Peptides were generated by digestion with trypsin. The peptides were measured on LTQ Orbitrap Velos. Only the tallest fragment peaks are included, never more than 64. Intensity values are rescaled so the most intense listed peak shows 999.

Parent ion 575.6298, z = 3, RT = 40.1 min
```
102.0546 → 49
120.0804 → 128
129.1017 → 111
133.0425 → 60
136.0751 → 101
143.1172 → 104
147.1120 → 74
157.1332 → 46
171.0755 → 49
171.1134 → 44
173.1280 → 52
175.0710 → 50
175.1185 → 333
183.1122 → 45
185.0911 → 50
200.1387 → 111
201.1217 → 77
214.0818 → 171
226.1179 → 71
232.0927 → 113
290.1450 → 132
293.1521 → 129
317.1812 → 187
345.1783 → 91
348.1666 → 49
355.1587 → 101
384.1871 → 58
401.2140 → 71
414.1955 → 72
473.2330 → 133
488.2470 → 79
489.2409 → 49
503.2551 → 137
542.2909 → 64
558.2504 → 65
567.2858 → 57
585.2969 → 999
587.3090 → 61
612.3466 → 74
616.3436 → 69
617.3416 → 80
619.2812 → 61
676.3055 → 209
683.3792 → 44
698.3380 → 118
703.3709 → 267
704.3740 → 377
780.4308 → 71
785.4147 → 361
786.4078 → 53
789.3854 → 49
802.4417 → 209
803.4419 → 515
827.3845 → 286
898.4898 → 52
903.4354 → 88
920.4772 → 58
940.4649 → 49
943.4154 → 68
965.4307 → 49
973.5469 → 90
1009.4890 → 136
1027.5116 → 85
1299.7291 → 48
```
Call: KQSEPQEISLPSPER
Estimated confidence: almost certain
Mods: none; Molecular formula: C73H121N21O27; Calculated monoisotopic mass: 1723.8741 Da; Error: -3.8 ppm; Share of listed intensity explained: 42%; Backbone bonds with an ion: 9 of 14; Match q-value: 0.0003; Precursor neutral mass: 1723.868 Da; Residues the ladder does not order: K1-E4, P5-Q6, P13-E14
Annotation:
y5	585.30
y7	785.41
y1	175.12
b7	827.38
b9-H2O	1009.49
b4	473.23
y5²⁺	293.15
b2-H2O²⁺	120.08
b6	698.34
int EPQ	355.16
b9	1027.51
y4	488.25
b7²⁺	414.20
y3	401.21
y3-NH3	384.19
y5-H2O	567.29
y8	898.49
imm(E)	102.05
b8	940.46